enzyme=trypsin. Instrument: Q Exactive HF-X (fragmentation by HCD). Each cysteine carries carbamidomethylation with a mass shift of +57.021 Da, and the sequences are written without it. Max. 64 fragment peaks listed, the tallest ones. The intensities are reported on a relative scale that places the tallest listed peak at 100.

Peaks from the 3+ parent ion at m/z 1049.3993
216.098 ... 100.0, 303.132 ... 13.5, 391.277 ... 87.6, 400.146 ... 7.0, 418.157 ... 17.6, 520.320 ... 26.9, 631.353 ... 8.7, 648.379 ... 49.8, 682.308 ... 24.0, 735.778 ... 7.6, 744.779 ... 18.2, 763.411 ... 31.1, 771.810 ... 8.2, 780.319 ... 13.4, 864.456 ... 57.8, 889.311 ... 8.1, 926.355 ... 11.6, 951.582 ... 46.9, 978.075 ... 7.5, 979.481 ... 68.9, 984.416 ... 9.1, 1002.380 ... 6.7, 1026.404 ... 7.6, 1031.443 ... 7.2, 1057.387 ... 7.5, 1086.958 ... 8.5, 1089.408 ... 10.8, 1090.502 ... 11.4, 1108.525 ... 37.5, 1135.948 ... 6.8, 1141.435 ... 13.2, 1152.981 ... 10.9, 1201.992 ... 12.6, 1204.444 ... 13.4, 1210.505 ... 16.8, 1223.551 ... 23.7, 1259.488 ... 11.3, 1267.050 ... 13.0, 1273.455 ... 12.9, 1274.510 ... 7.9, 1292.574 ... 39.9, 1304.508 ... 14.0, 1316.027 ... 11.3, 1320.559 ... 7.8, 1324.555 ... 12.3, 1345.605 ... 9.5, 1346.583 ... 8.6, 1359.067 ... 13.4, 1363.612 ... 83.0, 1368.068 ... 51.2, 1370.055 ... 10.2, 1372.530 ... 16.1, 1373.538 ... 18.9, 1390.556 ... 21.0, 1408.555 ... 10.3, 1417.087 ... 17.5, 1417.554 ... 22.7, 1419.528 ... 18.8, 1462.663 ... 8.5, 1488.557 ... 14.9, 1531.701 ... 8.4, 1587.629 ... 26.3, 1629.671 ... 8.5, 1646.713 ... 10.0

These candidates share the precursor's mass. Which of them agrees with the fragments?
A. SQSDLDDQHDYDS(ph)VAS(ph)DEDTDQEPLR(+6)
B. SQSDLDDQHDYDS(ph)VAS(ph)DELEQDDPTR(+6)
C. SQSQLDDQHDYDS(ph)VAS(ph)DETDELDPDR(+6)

Option: A; peptide: SQSDLDDQHDYDS(ph)VAS(ph)DEDTDQEPLR(+6). The matched b and y ions number 16 for A, 11 for B and 3 for C.

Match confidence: 99%
Matched peaks:
  216.098 b2
  391.277 y3
  1363.612 y12-H3PO4
  979.481 y8
  864.456 y7
  648.379 y5
  1292.574 y11-H3PO4
  1108.525 y9
  763.411 y6
  520.320 y4
  1587.629 b14-H3PO4
  682.308 y12-H3PO4 2+
  1223.551 y10
  1390.556 y11
  1373.538 y11-NH3
  1419.528 b12
  744.779 b13-H3PO4 2+
  418.157 b4
  1372.530 y11-H2O
  1488.557 b13-H3PO4
  1304.508 b11
  303.132 b3
  1141.435 b10
  1090.502 y9-H2O
  1259.488 y21-H3PO4 2+
  1316.027 y22-H3PO4 2+
  631.353 y5-NH3
  1629.671 y14-H3PO4
  1462.663 y13-H3PO4
  1026.404 b9
  400.146 b4-H2O